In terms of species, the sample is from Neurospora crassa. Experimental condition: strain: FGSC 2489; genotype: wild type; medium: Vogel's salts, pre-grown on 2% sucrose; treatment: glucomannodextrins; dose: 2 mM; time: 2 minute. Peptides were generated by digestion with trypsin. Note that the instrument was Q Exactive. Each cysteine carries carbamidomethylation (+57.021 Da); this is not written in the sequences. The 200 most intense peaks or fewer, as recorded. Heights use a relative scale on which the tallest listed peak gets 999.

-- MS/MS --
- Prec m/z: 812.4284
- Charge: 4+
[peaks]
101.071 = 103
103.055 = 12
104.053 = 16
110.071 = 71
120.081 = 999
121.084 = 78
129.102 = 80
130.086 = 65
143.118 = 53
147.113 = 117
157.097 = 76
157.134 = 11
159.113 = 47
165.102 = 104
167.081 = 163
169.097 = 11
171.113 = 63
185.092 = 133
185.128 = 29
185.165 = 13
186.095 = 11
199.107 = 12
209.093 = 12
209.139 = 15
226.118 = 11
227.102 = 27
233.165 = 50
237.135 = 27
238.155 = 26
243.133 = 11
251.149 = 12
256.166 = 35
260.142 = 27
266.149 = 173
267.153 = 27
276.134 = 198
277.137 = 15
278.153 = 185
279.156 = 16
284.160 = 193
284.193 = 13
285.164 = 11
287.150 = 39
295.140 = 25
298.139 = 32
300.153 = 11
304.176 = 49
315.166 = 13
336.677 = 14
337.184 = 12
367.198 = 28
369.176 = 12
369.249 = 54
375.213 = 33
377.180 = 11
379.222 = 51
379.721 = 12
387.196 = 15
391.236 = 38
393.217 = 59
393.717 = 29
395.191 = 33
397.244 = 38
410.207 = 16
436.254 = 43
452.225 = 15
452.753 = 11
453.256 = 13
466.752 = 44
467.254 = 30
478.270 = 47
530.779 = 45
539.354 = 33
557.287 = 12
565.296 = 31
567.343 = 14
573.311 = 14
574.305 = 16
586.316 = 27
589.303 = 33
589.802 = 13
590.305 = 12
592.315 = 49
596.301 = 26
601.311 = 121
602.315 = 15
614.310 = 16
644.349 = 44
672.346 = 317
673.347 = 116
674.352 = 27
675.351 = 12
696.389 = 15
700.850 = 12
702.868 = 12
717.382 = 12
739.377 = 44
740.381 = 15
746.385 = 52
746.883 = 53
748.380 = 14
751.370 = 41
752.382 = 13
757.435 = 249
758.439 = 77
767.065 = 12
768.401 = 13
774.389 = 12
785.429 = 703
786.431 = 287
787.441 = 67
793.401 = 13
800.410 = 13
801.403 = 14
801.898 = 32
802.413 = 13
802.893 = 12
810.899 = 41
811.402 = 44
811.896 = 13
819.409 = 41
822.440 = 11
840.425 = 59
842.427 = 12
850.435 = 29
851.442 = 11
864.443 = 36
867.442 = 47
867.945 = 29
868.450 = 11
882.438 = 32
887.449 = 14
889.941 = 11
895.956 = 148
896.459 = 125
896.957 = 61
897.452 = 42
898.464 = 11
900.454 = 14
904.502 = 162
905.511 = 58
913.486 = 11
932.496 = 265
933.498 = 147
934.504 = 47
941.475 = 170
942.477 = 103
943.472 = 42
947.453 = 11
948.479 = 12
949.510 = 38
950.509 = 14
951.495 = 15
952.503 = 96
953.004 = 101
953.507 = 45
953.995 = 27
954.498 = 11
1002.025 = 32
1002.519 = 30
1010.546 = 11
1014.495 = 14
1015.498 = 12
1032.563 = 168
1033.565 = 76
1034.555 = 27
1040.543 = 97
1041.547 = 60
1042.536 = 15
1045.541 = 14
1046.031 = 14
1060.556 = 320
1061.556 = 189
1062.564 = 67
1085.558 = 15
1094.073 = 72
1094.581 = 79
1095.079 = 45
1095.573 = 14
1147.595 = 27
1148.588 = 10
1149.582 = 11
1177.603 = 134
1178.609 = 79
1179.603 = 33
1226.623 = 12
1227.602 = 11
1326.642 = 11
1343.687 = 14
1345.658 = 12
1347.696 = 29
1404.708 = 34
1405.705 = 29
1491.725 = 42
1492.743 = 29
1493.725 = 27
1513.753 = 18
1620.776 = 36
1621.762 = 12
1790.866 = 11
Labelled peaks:
y1 +K	147.11
y2 +M	278.15
y3 +I	391.24
y4 +S	478.27
y5 +N	592.32
y6 +F	739.38
y7 +T	840.43
y8 +T	941.48
y9 +V	1040.54
y10 +H	1177.60
y10++	589.30
y12 +GI	1347.70
y13 +G	1404.71
y13++	702.87
y14++ +S	746.39
y16++ +LE	867.44
y17++ +G	895.96
y18++ +L	952.50
y19++ +V	1002.03
y20++ +S	1045.54
y21++ +P	1094.07
b2 +FR	304.18
b3 +A	375.21
b5 +PE	601.31
b6 +A	672.35
b6++	336.68
b7 +L	785.43
b7++	393.22
b8 +F	932.50
b8++	466.75
b9 +Q	1060.56
b9++	530.78
y1-H2O	129.10
y1-NH3	130.09
y2-H2O	260.14
y5-H2O	574.31
y15-H2O++	801.90
y17-NH3++	887.45
y21-NH3++	1085.56
y22-NH3++	1149.58
b2-NH3	287.15
b7-NH3	768.40
b9-H2O	1042.54
b11-H2O	1226.62
b11-NH3	1227.60
b11-NH3++	614.31
b17-NH3++	913.49
a5	573.31
a6	644.35
a7	757.44
a8	904.50
a9	1032.56
int. LG-CO	143.12
int. PS-CO	157.10
int. AL-CO	157.13
int. PS-H2O	167.08
int. AP	169.10
int. LG	171.11
int. PS	185.09
int. AL	185.13
int. PE-CO	199.11
int. PE-H2O	209.09
int. HV-CO	209.14
int. QP	226.12
int. PE	227.10
int. HV	237.14
int. LE	243.13
int. IH	251.15
int. PSV-H2O	266.15
int. FQ	276.13
int. PSV	284.16
int. APE	298.14
int. GLE	300.15
int. NSI	315.17
int. APEA	369.18
int. PSVL	397.24
immonium Q	101.07
immonium M	104.05
immonium H	110.07
immonium F	120.08
immonium F iso1	121.08
int. PS iso1	186.10
int. PSV-H2O iso1	267.15
int. FQ iso1	277.14
y2 iso1	279.16
int. PSV iso1	285.16
b7++ iso1	393.72
b8++ iso1	467.25
y10++ iso1	589.80
y10++ iso2	590.31
b5 iso1	602.32
b6 iso1	673.35
b6 iso2	674.35
b6 iso3	675.35
y6 iso1	740.38
y14++ iso1	746.88
a7 iso1	758.44
b7 iso1	786.43
b7 iso2	787.44
y16++ iso1	867.95
y16++ iso2	868.45
y17++ iso1	896.46
y17++ iso2	896.96
y17++ iso3	897.45
a8 iso1	905.51
b8 iso1	933.50
b8 iso2	934.50
y8 iso1	942.48
y8 iso2	943.47
y18++ iso1	953.00
y18++ iso2	953.51
y19++ iso1	1002.52
a9 iso1	1033.57
y9 iso1	1041.55
b9 iso1	1061.56
b9 iso2	1062.56
y21++ iso1	1094.58
y21++ iso2	1095.08
y21++ iso3	1095.57
y10 iso1	1178.61
y10 iso2	1179.60
y13 iso1	1405.71
Proposed sequence: FRAPEALFQPSVLGLESGGIHVTTFNSIMK
How sure: 99%
Mods: none; Calculated mass: 3245.6907 Da; Intensity explained: 84%; Organism: Neurospora crassa; Observed mass: 3245.684 Da